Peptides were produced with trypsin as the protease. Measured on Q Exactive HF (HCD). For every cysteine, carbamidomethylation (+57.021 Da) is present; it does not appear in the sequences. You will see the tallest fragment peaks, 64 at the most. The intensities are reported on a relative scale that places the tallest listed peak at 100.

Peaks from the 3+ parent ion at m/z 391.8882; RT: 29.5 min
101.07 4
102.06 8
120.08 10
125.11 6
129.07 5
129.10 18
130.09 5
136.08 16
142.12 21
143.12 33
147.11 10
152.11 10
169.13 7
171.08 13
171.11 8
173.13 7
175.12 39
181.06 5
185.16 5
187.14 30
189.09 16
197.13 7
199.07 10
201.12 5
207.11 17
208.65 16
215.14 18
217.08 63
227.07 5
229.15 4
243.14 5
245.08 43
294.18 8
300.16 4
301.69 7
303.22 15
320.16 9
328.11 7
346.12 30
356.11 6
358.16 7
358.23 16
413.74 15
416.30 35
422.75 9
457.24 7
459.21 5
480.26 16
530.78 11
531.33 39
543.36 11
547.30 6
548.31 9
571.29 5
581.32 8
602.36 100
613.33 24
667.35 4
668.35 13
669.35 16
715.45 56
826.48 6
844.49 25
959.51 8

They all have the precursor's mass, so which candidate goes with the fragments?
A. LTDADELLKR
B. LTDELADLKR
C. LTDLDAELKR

B (LTDELADLKR).

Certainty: very strong, 99%
Peak labels: Imm-E at 102.06, y1+ at 175.12, a2+ at 187.14, internal-TD-CO at 189.09, b2-H2O+ at 197.13, internal-TD-H2O at 199.07, y3++ at 208.65, b2+ at 215.14, internal-TD at 217.08, internal-DE-H2O at 227.07, internal-EL at 243.14, internal-DE at 245.08, internal-LAD at 300.16, y5++ at 301.69, y2+ at 303.22, internal-TDE-H2O at 328.11, internal-TDE at 346.12, internal-DEL at 358.16, y6++ at 358.23, y7-H2O++ at 413.74, y3+ at 416.30, y7++ at 422.75, b4+ at 459.21, y8++ at 480.26, y9++ at 530.78, y4+ at 531.33, y5+ at 602.36, y6+ at 715.45, y7-H2O+ at 826.48, y7+ at 844.49, y8+ at 959.51